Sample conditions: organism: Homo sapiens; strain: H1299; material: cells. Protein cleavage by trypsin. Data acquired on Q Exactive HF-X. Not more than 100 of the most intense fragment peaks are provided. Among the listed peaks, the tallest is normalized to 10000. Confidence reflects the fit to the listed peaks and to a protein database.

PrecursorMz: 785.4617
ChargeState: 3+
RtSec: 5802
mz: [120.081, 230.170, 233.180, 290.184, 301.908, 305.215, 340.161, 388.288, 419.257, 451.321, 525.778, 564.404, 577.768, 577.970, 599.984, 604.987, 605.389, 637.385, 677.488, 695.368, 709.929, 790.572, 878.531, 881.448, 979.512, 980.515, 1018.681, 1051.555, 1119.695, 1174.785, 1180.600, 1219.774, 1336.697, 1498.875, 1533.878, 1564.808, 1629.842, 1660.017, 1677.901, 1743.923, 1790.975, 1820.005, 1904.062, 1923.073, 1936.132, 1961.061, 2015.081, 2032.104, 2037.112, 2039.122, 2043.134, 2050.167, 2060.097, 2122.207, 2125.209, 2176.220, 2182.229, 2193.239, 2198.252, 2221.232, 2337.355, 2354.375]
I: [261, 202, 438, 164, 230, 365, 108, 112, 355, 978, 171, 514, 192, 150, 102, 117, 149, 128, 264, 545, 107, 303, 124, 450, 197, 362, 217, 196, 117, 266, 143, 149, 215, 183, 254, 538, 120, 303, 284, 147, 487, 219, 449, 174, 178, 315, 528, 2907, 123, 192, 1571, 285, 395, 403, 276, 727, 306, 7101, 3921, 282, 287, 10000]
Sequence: (tmtpro)-NFEWVAERVELLLK(tmtpro) [99%]
Precursor error: -0.9 ppm
Explained intensity: 43%
Stretches of unproven order: F2-E3, V9-E10
Matched peaks:
2354.375 precursor
451.321 y1
695.368 b3
1564.808 b10
564.404 y2
1790.975 b12
881.448 b4
1904.062 b13
305.215 intact tag
980.515 b5
419.257 b1
790.572 y4
1660.017 y11
1677.901 b11
1174.785 y7
677.488 y3
120.081 immonium F
1018.681 y6
1336.697 b8
1051.555 b6
1936.132 y13
1180.600 b7